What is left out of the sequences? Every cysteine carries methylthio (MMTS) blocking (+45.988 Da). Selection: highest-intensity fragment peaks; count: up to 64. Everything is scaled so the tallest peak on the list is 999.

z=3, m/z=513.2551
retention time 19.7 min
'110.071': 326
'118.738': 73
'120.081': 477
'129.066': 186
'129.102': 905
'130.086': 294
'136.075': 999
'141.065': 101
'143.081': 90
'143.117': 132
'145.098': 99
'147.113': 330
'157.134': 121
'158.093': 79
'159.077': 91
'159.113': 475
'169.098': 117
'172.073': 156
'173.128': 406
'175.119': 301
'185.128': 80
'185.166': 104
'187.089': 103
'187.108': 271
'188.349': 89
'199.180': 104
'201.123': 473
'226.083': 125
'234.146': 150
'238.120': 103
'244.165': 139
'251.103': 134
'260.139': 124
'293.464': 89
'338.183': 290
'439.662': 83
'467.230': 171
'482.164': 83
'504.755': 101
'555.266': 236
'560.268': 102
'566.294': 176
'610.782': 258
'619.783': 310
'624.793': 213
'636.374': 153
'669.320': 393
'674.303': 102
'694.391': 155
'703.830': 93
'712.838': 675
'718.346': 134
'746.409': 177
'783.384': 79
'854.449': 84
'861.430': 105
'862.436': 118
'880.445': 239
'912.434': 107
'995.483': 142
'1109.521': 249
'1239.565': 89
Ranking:
1) ISVENEGDKVEYR | very strong, 99%
Modifications: none
Calculated monoisotopic mass: 1536.7420 Da
Mass error: +1.0 ppm
Explained intensity: 48%
Bonds covered: 10 of 12
Observed mass: 1536.743 Da
Stretches of unproven order: E6-D8
Annotated peaks: Imm-Y = 136.08 | y12^2 = 712.84 | int SV-CO = 159.11 | b2 = 201.12 | a2 = 173.13 | y11^2 = 669.32 | y10^2 = 619.78 | y1 = 175.12 | y2 = 338.18 | int SV = 187.11 | y10-H2O^2 = 610.78 | y9 = 1109.52 | y9^2 = 555.27 | y4 = 566.29 | y3 = 467.23 | y5 = 694.39 | y8 = 995.48 | int SV-H2O = 169.10 | y12-H2O^2 = 703.83 | y1-NH3 = 158.09

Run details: Digestion: trypsin. Setup: Orbitrap Exploris 480, HCD.